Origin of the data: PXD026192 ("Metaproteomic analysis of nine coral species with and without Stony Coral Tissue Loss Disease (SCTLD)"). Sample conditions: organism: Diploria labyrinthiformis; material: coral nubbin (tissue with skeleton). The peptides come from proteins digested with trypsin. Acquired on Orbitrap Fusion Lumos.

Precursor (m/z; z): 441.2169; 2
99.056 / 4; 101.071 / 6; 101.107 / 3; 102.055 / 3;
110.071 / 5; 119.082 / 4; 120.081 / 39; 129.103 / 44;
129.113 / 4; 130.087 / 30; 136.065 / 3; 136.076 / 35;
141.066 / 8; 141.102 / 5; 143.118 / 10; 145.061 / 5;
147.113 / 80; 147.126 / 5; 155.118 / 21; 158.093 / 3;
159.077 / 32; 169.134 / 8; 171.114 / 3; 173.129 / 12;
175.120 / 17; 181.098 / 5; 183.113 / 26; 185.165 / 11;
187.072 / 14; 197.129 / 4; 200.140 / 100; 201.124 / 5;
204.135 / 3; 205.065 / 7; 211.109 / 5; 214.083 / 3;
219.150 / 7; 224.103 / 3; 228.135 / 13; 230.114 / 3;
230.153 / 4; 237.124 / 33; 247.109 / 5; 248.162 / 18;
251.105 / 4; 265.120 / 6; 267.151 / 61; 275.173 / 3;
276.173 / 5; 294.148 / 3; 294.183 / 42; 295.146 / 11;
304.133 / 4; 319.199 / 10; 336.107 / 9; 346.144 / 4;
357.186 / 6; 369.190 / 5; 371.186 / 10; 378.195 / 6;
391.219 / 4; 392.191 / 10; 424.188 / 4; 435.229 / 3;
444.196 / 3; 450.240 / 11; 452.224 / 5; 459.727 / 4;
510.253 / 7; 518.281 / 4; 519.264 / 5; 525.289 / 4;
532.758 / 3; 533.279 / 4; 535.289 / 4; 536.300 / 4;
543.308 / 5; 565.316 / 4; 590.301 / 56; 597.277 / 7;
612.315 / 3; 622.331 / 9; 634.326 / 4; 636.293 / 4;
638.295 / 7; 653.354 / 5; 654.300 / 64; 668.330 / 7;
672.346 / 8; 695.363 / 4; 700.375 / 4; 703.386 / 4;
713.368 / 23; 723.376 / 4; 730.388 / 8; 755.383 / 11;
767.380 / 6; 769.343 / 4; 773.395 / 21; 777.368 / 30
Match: NLGM(ox)MATK - highly likely
PTMs: oxidation on M4
Calculated mass: 880.4147 Da
Explained intensity: 39%
Bond coverage: 7 of 7
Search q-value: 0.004
Neutral mass: 880.419 Da
Residues whose order the peaks leave open: none
Assignments: 101.107: imm(K) | 129.103: y1-H2O | 130.087: y1-NH3 | 147.113: y1 | 200.140: a2 | 211.109: b2-NH3 | 228.135: b2 | 230.153: y2-H2O | 248.162: y2 | 304.133: internal MAT | 319.199: y3 | 336.107: internal GM(ox)M | 450.240: y4 | 533.279: y5-CH4SO | 590.301: y6-CH4SO | 597.277: y5 | 636.293: y6-H2O | 654.300: y6 | 703.386: y7-CH4SO | 767.380: y7